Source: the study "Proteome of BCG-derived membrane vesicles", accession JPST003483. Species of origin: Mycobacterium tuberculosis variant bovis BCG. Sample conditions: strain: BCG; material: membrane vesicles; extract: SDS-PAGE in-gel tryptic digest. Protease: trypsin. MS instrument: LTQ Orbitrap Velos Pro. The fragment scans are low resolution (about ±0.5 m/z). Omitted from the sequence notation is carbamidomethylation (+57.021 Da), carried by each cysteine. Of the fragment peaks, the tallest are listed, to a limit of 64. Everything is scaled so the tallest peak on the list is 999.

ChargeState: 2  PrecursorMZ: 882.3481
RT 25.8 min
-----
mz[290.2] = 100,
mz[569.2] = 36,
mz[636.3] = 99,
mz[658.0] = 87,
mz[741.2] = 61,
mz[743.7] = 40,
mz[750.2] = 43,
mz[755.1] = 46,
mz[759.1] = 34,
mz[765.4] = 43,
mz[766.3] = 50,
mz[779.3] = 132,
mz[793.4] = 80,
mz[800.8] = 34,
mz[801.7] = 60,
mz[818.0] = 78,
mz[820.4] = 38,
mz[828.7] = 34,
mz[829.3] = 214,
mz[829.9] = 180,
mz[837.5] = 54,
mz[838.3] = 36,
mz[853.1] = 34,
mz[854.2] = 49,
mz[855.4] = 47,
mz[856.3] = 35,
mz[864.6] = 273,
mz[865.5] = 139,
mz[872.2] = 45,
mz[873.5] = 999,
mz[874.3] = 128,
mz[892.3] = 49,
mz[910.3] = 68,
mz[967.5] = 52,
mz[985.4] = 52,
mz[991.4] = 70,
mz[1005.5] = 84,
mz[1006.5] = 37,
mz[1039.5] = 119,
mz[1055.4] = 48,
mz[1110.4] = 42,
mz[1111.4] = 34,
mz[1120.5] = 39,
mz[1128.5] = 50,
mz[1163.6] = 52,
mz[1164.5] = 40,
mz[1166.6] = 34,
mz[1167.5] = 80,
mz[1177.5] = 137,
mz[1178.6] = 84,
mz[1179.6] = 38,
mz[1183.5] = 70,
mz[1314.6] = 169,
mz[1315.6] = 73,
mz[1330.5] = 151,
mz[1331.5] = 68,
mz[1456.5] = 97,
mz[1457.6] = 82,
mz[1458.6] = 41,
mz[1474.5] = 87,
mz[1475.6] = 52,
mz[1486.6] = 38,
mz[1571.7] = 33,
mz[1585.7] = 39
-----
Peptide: ECCHGDLLE[Methyl]CADDR
Chance of being right: 90%
Calculated monoisotopic mass: 1762.6709 Da
Error: +6.1 ppm
Bond coverage: 9 of 13
Observed mass: 1762.682 Da
Stretches of unproven order: C10-D12, D13-R14
Annotation: {"y2 or b2": 290.2, "b4-H2O": 569.2, "y5": 636.3, "y11++": 658.0, "b6-H2O": 741.2, "b6": 759.1, "y6": 779.3, "y13++": 818.0, "b7-H2O": 854.2, "b7": 872.2, "precursor-H2O++": 873.5, "y7": 892.3, "b8-H2O": 967.5, "b8": 985.4, "y8": 1005.5, "y8 isotope": 1006.5, "b9-H2O": 1110.4, "y9": 1120.5, "b9": 1128.5, "y10": 1177.5, "y10 isotope": 1178.6, "y11": 1314.6, "y11 isotope": 1315.6, "b12-H2O": 1456.5, "b12": 1474.5, "b12 isotope": 1475.6, "b13-H2O": 1571.7}